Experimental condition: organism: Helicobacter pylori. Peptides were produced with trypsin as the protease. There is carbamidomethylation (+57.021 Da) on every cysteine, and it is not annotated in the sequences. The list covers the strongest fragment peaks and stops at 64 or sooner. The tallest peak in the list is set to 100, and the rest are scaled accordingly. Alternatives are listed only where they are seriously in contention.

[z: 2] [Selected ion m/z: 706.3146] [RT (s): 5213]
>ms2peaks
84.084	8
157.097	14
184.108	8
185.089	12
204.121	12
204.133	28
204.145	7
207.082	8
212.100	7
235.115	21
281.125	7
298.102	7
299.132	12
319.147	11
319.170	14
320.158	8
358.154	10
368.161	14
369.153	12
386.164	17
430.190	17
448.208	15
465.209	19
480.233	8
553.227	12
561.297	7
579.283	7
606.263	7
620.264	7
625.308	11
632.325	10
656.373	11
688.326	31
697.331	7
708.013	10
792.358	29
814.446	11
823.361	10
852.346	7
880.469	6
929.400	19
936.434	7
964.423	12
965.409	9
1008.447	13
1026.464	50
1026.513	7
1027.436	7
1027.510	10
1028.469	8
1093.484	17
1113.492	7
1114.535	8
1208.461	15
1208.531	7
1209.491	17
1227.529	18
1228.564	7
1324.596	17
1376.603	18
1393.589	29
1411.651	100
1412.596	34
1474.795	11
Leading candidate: SPNSPHCAIES(fo)GK (fairly confident)
Chemical formula: C57H90N18O22S
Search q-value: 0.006
Precursor neutral mass: 1410.615 Da
Order taken from the database: G12-K13
Annotated peaks:
m/z 157.097: a2
m/z 185.089: b2
m/z 204.133: y2
m/z 281.125: b3-H2O
m/z 299.132: b3
m/z 368.161: b4-H2O
m/z 386.164: b4
m/z 430.190: y4-H2O
m/z 448.208: y4
m/z 465.209: y8²⁺
m/z 561.297: y5
m/z 620.264: b6
m/z 632.325: y6
m/z 792.358: y7
m/z 929.400: y8
m/z 936.434: a9
m/z 964.423: b9
m/z 1008.447: y9-H2O
m/z 1026.464: y9
m/z 1093.484: b10
m/z 1113.492: y10
m/z 1227.529: y11
m/z 1324.596: y12